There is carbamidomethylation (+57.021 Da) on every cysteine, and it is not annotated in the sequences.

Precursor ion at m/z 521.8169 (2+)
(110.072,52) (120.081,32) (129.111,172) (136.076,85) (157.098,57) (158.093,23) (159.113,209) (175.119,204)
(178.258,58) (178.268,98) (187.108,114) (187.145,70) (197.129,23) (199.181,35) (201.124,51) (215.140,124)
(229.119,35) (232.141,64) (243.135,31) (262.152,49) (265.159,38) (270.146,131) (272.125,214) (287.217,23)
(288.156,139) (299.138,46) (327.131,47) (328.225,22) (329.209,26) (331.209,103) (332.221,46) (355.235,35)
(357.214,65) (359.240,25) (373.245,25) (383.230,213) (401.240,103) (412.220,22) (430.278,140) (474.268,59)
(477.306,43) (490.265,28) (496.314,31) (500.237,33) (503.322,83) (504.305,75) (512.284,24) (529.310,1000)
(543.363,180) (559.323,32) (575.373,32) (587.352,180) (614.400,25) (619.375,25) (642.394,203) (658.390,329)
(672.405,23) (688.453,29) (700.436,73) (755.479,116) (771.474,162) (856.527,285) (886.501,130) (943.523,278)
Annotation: y1 +R at 175.12; y2 +G at 232.14; y5 +PLS at 529.31; y5++ at 265.16; y6 +I at 642.39; y7 +L at 755.48; y8 +T at 856.53; b2 +SV at 187.11; b3 +T at 288.16; b4 +L at 401.24; y1-NH3 at 158.09; y5-NH3 at 512.28; b3-H2O at 270.15; b4-H2O at 383.23; b5-H2O at 496.31; a2 at 159.11; a4 at 373.25; TL-CO internal at 187.15; TL-H2O internal at 197.13; VT internal at 201.12; TL internal at 215.14; TLI internal at 328.23
Assignment: SVTLIPLSGR [very high]
PTMs: none | Formula: C46H83N13O14 | Calculated mass: 1041.6182 Da | Precursor error: +1.0 ppm | Intensity explained: 49% | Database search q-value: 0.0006 | Protein match: Urease subunit beta (ureB, Q2K514) | Taxon: Rhizobium etli

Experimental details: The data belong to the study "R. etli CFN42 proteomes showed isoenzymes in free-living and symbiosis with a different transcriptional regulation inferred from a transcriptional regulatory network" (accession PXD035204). Organism: Rhizobium etli CFN 42. Sample details: strain: CFN42; material: free-living cells; setting: free-living culture; time: 6 h growth; medium: minimal medium with ammonium chloride and succinate. The digesting enzyme was trypsin. Peptides were fragmented with HCD and the spectra were recorded on LTQ.